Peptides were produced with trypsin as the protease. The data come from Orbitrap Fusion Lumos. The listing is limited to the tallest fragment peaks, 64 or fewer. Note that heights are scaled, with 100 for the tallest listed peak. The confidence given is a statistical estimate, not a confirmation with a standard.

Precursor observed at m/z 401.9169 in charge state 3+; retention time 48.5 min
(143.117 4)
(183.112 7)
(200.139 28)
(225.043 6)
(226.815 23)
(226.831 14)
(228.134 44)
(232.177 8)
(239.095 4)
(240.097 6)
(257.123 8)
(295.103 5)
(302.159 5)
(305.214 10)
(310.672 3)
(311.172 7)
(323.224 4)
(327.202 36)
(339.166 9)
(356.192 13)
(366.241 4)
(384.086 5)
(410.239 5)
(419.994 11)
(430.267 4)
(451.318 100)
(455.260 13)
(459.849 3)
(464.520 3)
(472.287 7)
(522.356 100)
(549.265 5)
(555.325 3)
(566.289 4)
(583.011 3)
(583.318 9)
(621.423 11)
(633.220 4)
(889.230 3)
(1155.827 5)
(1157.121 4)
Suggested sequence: NLVQQVAK[TMTpro]
Est. probability: 99%
Other contenders: nothing close
Mods: a TMTpro tag on K8 | Formula: C47[13C]7H95N13[15N]2O15 | Precursor error: -1.6 ppm | Matched intensity: 69% | Cleavages seen: 6 of 7 | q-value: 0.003 | Observed mass: 1202.729 Da | Residues whose order the peaks leave open: N1-L2
Peak identities: 451.318 (y1+), 522.356 (y2+), 621.423 (y3+), 228.134 (b2+), 327.202 (b3+), 455.260 (b4+), 583.318 (b5+), 566.289 (b5-NH3+), 200.139 (a2+), 555.325 (a5+), 257.123 (int. QQ), 356.192 (int. VQQ), 305.214 (whole tag)